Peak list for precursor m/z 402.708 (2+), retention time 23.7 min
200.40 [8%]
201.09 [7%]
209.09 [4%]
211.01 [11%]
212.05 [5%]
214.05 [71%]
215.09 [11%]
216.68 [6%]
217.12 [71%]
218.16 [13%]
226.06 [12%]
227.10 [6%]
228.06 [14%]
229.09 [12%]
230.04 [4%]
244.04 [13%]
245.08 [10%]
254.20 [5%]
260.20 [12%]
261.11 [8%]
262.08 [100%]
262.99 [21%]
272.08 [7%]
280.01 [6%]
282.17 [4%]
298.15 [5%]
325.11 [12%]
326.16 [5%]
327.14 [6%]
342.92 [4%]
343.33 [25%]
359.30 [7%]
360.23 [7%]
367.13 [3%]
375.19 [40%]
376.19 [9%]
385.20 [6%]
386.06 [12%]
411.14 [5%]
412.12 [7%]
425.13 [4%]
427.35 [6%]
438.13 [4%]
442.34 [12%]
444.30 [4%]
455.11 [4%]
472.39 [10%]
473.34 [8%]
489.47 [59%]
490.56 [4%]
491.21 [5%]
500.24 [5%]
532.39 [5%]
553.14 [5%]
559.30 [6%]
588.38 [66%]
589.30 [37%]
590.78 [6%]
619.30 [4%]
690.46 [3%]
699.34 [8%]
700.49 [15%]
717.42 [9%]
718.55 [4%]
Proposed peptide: SEVNIDK
Confidence: 95%
PTMs: none; Elemental formula: C33H57N9O14; Monoisotopic mass: 803.4025 Da; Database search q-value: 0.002; Stretches of unproven order: D6-K7
Peak identities:
200.40 [8%] <none>
201.09 [7%] <none>
209.09 [4%] <none>
211.01 [11%] <none>
212.05 [5%] <none>
214.05 [71%] <none>
215.09 [11%] <none>
216.68 [6%] <none>
217.12 [71%] <b2>
218.16 [13%] <none>
226.06 [12%] <none>
227.10 [6%] <none>
228.06 [14%] <none>
229.09 [12%] <none>
230.04 [4%] <none>
244.04 [13%] <none>
245.08 [10%] <none>
254.20 [5%] <none>
260.20 [12%] <none>
261.11 [8%] <none>
262.08 [100%] <y2>
262.99 [21%] <none>
272.08 [7%] <none>
280.01 [6%] <none>
282.17 [4%] <none>
298.15 [5%] <b3-H2O>
325.11 [12%] <none>
326.16 [5%] <none>
327.14 [6%] <none>
342.92 [4%] <none>
343.33 [25%] <none>
359.30 [7%] <none>
360.23 [7%] <none>
367.13 [3%] <none>
375.19 [40%] <y3>
376.19 [9%] <y3 M+1>
385.20 [6%] <none>
386.06 [12%] <none>
411.14 [5%] <none>
412.12 [7%] <b4-H2O>
425.13 [4%] <none>
427.35 [6%] <none>
438.13 [4%] <none>
442.34 [12%] <none>
444.30 [4%] <none>
455.11 [4%] <none>
472.39 [10%] <none>
473.34 [8%] <none>
489.47 [59%] <y4>
490.56 [4%] <y4 M+1>
491.21 [5%] <none>
500.24 [5%] <none>
532.39 [5%] <none>
553.14 [5%] <none>
559.30 [6%] <none>
588.38 [66%] <y5>
589.30 [37%] <none>
590.78 [6%] <none>
619.30 [4%] <none>
690.46 [3%] <none>
699.34 [8%] <none>
700.49 [15%] <none>
717.42 [9%] <y6>
718.55 [4%] <y6 M+1>

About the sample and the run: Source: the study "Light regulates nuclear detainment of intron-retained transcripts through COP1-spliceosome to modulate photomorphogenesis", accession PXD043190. Sample from Arabidopsis thaliana. Sample conditions: genotype: DCS5 overexpression (YFP tag); treatment: immunoprecipitation bait DCS5 (YFP tag). Proteins were digested with trypsin. The measurements used Orbitrap Fusion as the mass spectrometer and HCD for fragmentation. MS2 resolution: low (0.5 m/z tolerance).